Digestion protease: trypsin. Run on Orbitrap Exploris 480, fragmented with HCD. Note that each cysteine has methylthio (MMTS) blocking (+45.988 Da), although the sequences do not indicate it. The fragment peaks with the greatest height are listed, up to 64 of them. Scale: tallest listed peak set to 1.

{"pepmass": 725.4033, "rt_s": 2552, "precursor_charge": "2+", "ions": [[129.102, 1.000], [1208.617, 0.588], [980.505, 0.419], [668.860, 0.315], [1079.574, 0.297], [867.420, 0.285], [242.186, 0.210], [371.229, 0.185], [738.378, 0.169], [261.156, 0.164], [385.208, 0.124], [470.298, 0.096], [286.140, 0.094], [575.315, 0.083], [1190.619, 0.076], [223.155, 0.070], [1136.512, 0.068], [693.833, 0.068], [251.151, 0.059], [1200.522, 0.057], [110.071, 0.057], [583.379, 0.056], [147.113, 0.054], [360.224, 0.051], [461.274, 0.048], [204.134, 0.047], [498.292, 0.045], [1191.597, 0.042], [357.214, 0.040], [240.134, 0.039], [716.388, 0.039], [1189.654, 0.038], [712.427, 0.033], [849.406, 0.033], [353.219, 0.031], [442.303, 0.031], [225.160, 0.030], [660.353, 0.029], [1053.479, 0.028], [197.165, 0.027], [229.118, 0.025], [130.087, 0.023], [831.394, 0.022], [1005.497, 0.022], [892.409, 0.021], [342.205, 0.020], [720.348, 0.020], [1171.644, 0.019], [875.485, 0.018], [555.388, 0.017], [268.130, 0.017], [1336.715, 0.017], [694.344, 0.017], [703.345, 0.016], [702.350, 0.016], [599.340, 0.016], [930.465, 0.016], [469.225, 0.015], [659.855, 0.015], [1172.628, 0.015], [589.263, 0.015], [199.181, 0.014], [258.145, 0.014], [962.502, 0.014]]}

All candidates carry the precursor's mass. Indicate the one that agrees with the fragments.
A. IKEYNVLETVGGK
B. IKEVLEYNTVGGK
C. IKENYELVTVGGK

Answer: B, IKEVLEYNTVGGK. For the b and y ions, the match counts are 12 for A, 20 for B and 12 for C.

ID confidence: high, 99%
Ion assignments: 129.102 [y1-H2O], 130.087 [y1-NH3], 147.113 [y1], 204.134 [y2], 225.160 [b2-NH3], 229.118 [int. EV], 240.134 [int. KE-H2O], 242.186 [b2], 258.145 [int. KE], 261.156 [y3], 342.205 [int. EVL], 353.219 [b3-H2O], 357.214 [int. KEV], 360.224 [y4], 371.229 [b3], 442.303 [a4], 461.274 [y5], 470.298 [b4], 555.388 [a5], 575.315 [y6], 583.379 [b5], 659.855 [y12-H2O^2], 668.860 [y12^2], 712.427 [b6], 738.378 [y7], 849.406 [y8-H2O], 867.420 [y8], 875.485 [b7], 962.502 [y9-H2O], 980.505 [y9], 1079.574 [y10], 1171.644 [b10-H2O], 1172.628 [b10-NH3], 1189.654 [b10], 1191.597 [y11-NH3], 1208.617 [y11], 1336.715 [y12]